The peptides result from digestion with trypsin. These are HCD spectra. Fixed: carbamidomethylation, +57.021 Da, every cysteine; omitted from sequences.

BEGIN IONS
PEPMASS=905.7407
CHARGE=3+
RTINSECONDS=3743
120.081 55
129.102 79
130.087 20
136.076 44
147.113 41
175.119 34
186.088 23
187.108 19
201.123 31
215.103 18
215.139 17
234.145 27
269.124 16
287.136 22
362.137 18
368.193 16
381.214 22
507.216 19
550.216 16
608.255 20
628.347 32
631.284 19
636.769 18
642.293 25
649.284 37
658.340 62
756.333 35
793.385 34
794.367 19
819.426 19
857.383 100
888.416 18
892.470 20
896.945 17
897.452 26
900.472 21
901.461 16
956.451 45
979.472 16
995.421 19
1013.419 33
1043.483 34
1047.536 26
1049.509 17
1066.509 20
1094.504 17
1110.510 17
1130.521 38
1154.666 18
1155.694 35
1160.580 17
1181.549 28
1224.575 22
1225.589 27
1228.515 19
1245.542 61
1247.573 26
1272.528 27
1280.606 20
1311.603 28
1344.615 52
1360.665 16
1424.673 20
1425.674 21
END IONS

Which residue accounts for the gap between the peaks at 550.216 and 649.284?
Observed difference: 99.068. Matching residue: valine (V). Residue mass: 99.068.

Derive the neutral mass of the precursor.
M = (m/z − 1.00728) × 3 = 2714.200 Da.

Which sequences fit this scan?
STVM[Oxidation]DVYNSMAGVVDSSVTNNM[Oxidation]FSK
How sure: secure
Other possibilities: -

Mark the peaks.
857.383 y(7); 129.102 y(1)-H2O; 1245.542 y(11); 120.081 imm. F; 1344.615 y(12); 956.451 y(8); 136.076 imm. Y; 147.113 y(1); 1130.521 y(10); 649.284 b(6); 756.333 y(6); 793.385 y(7)-CH4SO; 1043.483 y(9); 1013.419 b(9); 201.123 int TV; 1181.549 y(11)-CH4SO; 234.145 y(2); 1272.528 b(12); 642.293 y(5); 381.214 y(3); 1425.674 y(13)-H2O; 130.087 y(1)-NH3; 1280.606 y(12)-CH4SO; 995.421 b(9)-H2O; 187.108 int SV; 1228.515 y(11)-NH3; 631.284 b(6)-H2O; 215.103 int DV; 362.137 int VM[Oxidation]D; 550.216 b(5)

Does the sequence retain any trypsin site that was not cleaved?
No.

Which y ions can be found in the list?
y1, y2, y3, y5, y6, y7, y8, y9, y10, y11 and y12.

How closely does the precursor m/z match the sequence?
Compared with the calculated m/z (905.7364), the error amounts to +4.7 ppm.